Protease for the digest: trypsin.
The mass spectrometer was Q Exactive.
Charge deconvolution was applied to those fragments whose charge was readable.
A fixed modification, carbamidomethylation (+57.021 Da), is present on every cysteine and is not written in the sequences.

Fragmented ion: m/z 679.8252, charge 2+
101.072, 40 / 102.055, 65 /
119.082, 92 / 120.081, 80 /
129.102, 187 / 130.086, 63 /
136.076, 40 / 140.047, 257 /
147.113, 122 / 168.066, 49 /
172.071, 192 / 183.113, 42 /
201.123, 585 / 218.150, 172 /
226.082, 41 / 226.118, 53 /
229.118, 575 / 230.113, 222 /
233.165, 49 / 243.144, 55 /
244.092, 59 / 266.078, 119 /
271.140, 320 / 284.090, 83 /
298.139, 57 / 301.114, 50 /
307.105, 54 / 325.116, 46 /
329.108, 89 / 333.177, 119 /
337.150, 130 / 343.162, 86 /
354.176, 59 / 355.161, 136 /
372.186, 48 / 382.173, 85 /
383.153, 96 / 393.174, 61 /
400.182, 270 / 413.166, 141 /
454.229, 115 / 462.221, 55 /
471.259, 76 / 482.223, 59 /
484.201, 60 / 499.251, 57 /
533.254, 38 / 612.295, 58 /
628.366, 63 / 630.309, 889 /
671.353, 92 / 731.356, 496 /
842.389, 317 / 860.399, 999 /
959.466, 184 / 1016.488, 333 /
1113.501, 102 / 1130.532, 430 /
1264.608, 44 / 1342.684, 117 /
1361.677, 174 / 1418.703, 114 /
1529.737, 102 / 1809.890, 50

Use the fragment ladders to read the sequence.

The precursor ion at m/z 679.8252 carries charge 2+, so its neutral mass is 1357.636 Da.

We read the y series from the C-terminus, starting from water plus a proton (19.018):
y1 147.113: +128.095 = K
y2 218.150: +71.037 = A
y3 333.177: +115.027 = D
y4 462.221: +129.044 = E
y5 533.254: +71.033 = A
y6 630.309: +97.055 = P
y7 731.356: +101.047 = T
y8 860.399: +129.043 = E
y9 959.466: +99.067 = V
y10 1016.488: +57.022 = G
y11 1130.532: +114.044 = N
From the end of the y ladder to the whole peptide (MH+): 228.11 = maybe D + L/I, or E + V, or M + P; order not shown

b series | from N-terminus | start H+ (1.007):
b2 229.118: +228.111 = maybe D + L/I, or E + V, or M + P; order not shown
b3 343.162: +114.044 = N
b4 400.182: +57.020 = G
b5 499.251: +99.069 = V

That gives [228.111 Da]NGVETPAEDAK; these steps do not settle the rest.

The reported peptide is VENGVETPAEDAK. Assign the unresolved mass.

VE weighs 228.111, for the gap of 228.111.
Total: 1357.636 Da calculated, 1357.636 Da from the precursor.

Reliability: firm
Fragment matches: 147.113 is y1 | 218.150 is y2 | 333.177 is y3 | 462.221 is y4 | 533.254 is y5 | 630.309 is y6 | 731.356 is y7 | 860.399 is y8 | 959.466 is y9 | 1016.488 is y10 | 1130.532 is y11 | 229.118 is b2 | 343.162 is b3 | 400.182 is b4 | 499.251 is b5 | 129.102 is y1-H2O | 130.086 is y1-NH3 | 612.295 is y6-H2O | 842.389 is y8-H2O | 1113.501 is y11-NH3 | 382.173 is b4-H2O | 383.153 is b4-NH3 | 482.223 is b5-NH3 | 201.123 is a2 | 372.186 is a4 | 471.259 is a5 | 172.071 is int(NG) | 226.082 is int(EN-H2O) | 244.092 is int(EN) | 271.140 is int(NGV) | 298.139 is int(PAE) | 301.114 is int(ENG) | 413.166 is int(PAED) | 484.201 is int(PAEDA) | 102.055 is immonium E